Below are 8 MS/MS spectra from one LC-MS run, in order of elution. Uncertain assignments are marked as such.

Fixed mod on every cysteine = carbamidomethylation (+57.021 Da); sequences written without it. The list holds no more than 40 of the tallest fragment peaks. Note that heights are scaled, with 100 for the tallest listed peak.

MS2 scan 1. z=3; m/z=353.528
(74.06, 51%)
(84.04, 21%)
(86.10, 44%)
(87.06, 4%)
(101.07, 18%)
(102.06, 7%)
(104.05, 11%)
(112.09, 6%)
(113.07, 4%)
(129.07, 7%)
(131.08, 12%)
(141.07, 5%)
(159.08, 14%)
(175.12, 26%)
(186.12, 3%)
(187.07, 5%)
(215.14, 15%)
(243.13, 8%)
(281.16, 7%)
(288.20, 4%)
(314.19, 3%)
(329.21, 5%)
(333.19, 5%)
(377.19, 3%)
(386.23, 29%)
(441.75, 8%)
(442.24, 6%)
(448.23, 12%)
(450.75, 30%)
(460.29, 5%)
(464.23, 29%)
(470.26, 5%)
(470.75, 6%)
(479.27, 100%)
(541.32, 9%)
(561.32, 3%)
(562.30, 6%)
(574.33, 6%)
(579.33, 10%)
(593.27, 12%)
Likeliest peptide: TGENVNIRR (0.99)
Modified residues: none
Protein's organism: Pseudomonas aeruginosa
Neutral mass: 1057.562 Da
Identified fragments: 74.06 a(1), 84.04 immonium E-H2O, 86.10 immonium L/I, 87.06 immonium N, 102.06 immonium E, 112.09 immonium R-NH3, 131.08 a(2), 141.07 b(2)-H2O, 159.08 b(2), 175.12 y(1), 187.07 int. GE, 314.19 y(2)-NH3, 329.21 y(5)^2, 386.23 y(6)^2, 441.75 y(7)-H2O^2, 442.24 y(7)-NH3^2, 450.75 y(7)^2, 470.26 y(8)-H2O^2, 470.75 y(8)-NH3^2, 479.27 y(8)^2, 541.32 y(4)-NH3

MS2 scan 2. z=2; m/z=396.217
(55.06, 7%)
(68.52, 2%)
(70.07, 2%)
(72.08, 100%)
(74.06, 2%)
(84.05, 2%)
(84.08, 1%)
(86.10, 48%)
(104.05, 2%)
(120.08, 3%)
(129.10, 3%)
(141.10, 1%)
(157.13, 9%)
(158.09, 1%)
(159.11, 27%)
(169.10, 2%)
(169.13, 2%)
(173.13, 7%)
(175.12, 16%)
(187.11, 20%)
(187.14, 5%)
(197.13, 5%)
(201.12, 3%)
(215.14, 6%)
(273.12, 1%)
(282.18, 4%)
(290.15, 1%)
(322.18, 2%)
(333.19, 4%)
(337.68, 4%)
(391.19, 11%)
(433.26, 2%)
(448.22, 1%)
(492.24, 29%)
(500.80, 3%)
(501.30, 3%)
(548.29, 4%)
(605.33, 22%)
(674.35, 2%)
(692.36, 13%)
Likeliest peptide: VSLTTDR (0.99)
Modified residues: none
Protein's organism: Pseudomonas aeruginosa
Neutral mass: 790.419 Da
Identified fragments: 72.08 immonium V, 74.06 immonium T, 86.10 immonium L/I, 158.09 y(1)-NH3, 159.11 a(2), 169.10 b(2)-H2O, 173.13 int. SL-CO, 175.12 y(1), 187.11 b(2), 187.14 int. LT-CO, 197.13 int. LT-H2O, 201.12 int. SL, 215.14 int. LT, 273.12 y(2)-NH3, 282.18 b(3)-H2O, 290.15 y(2), 337.68 y(6)-H2O^2, 391.19 y(3), 492.24 y(4), 605.33 y(5), 674.35 y(6)-H2O, 692.36 y(6)

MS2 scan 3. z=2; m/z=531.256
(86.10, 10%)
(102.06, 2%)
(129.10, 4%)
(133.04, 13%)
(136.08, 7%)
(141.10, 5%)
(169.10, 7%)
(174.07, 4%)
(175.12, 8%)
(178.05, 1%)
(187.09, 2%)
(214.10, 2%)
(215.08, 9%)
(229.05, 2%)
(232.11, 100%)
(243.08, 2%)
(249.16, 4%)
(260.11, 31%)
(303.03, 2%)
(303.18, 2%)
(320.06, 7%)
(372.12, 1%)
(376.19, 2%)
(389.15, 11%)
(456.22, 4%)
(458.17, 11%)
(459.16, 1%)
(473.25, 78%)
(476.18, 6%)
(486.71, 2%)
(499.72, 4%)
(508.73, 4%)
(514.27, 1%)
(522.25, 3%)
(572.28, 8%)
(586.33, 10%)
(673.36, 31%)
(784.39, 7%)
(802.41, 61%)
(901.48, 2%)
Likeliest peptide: CVESLPGSGR (0.99)
Modified residues: only the fixed ones
Protein's organism: Pseudomonas aeruginosa
Neutral mass: 1060.497 Da
Identified fragments: 86.10 immonium L/I, 102.06 immonium E, 133.04 a(1), 175.12 y(1), 232.11 a(2), 260.11 b(2), 376.19 y(4), 389.15 b(3), 456.22 y(5)-NH3, 458.17 b(4)-H2O, 473.25 y(5), 476.18 b(4), 522.25 precursor-H2O^2, 586.33 y(6), 673.36 y(7), 784.39 y(8)-H2O, 802.41 y(8), 901.48 y(9)

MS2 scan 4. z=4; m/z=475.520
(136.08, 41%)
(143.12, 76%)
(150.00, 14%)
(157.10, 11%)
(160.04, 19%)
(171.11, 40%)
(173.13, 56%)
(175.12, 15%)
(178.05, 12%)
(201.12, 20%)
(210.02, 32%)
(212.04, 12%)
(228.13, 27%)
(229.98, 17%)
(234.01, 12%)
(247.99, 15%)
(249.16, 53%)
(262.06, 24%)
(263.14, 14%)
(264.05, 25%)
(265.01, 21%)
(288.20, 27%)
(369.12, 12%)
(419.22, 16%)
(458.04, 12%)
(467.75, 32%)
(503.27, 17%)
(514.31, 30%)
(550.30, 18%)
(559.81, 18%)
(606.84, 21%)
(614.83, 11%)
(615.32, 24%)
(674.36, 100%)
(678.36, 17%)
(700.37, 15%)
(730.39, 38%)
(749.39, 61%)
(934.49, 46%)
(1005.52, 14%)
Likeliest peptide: AVGLVGGVQLAPHADGPGKR (0.99)
Modified residues: none
Protein's organism: Pseudomonas aeruginosa
Neutral mass: 1898.051 Da
Identified fragments: 143.12 a(2), 171.11 b(2), 175.12 y(1), 228.13 b(3), 419.22 y(8)^2, 467.75 y(9)^2, 503.27 y(10)^2, 514.31 y(5), 559.81 y(11)^2, 614.83 y(12)-H2O^2, 615.32 y(12)-NH3^2, 700.37 y(7), 730.39 y(15)^2, 934.49 y(9), 1005.52 y(10)

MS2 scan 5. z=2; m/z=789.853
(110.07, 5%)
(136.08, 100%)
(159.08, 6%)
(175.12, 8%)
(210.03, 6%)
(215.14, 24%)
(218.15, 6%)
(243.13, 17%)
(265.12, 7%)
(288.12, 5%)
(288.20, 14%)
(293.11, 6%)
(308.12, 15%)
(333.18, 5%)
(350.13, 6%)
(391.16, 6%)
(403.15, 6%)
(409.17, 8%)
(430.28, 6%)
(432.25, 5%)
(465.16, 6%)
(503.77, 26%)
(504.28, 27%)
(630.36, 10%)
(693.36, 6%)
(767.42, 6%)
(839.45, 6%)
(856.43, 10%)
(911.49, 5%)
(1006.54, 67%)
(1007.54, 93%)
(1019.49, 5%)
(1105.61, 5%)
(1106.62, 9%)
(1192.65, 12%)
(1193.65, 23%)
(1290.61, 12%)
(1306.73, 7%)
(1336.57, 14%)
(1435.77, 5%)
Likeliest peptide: LESDDYYNFVDAK (0.99)
Modified residues: none
Protein's organism: Pseudomonas aeruginosa
Neutral mass: 1577.691 Da
Identified fragments: 136.08 immonium Y, 215.14 a(2), 218.15 y(2), 243.13 b(2), 333.18 y(3), 432.25 y(4), 693.36 y(6), 856.43 y(7), 1019.49 y(8), 1336.57 y(11)
Probable co-eluting peptide: SGYTGEDGYEISVPAAHAEALAR (3+, m/z 788.71): 175.12 y(1), 308.12 b(3), 409.17 b(4), 430.28 y(4), 630.36 y(6), 767.42 y(7), 1006.54 y(10), 1105.61 y(11), 1192.65 y(12)

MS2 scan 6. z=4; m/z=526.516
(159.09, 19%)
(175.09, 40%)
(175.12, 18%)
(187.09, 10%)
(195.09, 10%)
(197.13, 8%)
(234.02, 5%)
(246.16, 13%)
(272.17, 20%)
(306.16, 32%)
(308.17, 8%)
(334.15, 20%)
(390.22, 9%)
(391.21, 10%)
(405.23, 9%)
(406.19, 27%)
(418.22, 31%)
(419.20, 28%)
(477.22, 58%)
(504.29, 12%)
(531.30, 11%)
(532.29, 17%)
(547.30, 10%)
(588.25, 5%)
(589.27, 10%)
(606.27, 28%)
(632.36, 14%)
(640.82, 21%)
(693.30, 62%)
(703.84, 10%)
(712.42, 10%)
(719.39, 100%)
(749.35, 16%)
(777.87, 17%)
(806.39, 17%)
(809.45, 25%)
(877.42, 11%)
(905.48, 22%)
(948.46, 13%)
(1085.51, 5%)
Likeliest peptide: QLGHLPEDKHAAISEACAR (0.99)
Modified residues: only the fixed ones
Protein's organism: Pseudomonas aeruginosa
Neutral mass: 2102.035 Da
Identified fragments: 175.12 y(1), 195.09 int. GH, 246.16 y(2), 308.17 int. LGH, 406.19 y(3), 418.22 b(4)-H2O, 419.20 b(4)-NH3, 477.22 y(4), 531.30 b(5)-H2O, 532.29 b(5)-NH3, 588.25 y(5)-H2O, 606.27 y(5), 640.82 b(12)-NH3^2, 693.30 y(6), 777.87 y(14)^2, 877.42 y(8), 948.46 y(9), 1085.51 y(10)

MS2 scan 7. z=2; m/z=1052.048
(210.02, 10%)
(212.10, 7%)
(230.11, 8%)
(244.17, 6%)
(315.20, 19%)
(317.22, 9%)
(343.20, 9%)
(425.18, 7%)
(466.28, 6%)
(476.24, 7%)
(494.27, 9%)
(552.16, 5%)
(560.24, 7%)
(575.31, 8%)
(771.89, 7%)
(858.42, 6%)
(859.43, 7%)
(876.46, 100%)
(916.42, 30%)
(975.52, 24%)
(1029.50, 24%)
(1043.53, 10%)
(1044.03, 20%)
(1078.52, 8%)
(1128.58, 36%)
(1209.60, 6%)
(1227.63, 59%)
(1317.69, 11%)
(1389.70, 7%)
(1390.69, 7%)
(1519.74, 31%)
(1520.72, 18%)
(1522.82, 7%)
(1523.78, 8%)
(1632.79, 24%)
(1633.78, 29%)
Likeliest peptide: LVSGHSGYDIVVPSNNFLGK (0.90)
Modified residues: none
Protein's organism: Pseudomonas aeruginosa
Neutral mass: 2102.081 Da
Identified fragments: 317.22 y(3), 466.28 a(5), 494.27 b(5), 560.24 int. PSNNF, 859.43 y(8)-NH3, 876.46 y(8), 916.42 b(9), 975.52 y(9), 1029.50 b(10), 1043.53 precursor-NH3^2, 1044.03 precursor-NH3^2 iso1, 1128.58 b(11), 1209.60 b(12)-H2O, 1227.63 b(12), 1522.82 y(14)
Probable co-eluting peptide: ASALKPADDSPFVNEVFAPK (2+, m/z 1052.05): 230.11 b(3), 244.17 y(2), 315.20 y(3), 343.20 b(4), 1632.79 y(15)

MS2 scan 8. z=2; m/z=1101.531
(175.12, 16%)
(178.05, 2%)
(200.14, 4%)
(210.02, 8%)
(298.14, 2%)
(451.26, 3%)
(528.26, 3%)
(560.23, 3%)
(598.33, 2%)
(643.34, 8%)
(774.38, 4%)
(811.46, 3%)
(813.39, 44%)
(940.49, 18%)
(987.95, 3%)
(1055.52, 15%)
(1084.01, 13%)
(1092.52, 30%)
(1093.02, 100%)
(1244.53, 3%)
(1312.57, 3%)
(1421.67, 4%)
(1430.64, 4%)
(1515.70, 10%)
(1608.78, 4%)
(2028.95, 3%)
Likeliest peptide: QVSFDSTGPLDDEGRFLYR (0.45) / QVSFDSTGPIDDEGRFLYR (0.45)
The I/L forms fit the peaks equally well.
Neutral mass: 2201.047 Da
Identified fragments for the first candidate: 175.12 y(1), 200.14 a(2), 298.14 b(3)-NH3, 451.26 y(3), 560.23 b(5)-NH3, 598.33 y(4), 811.46 y(6), 813.39 y(14)^2, 940.49 y(7), 987.95 y(17)^2, 1055.52 y(8), 1092.52 precursor-H2O^2, 1093.02 precursor-NH3^2, 1244.53 b(12)-H2O, 1608.78 y(14)-NH3

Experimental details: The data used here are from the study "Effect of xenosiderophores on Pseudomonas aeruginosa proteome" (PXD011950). Sample: Pseudomonas aeruginosa PAO1. The study asks how Pseudomonas aeruginosa changes its proteome when it senses siderophores made by other microbes (xenosiderophores). PAO1 was grown under iron starvation with or without different xenosiderophores, and cell lysates were analysed by shotgun proteomics in biological triplicates. The sample: strain: PAO1; material: cell lysate; medium: iron-starvation medium. The digest was prepared with trypsin. The data come from Q Exactive.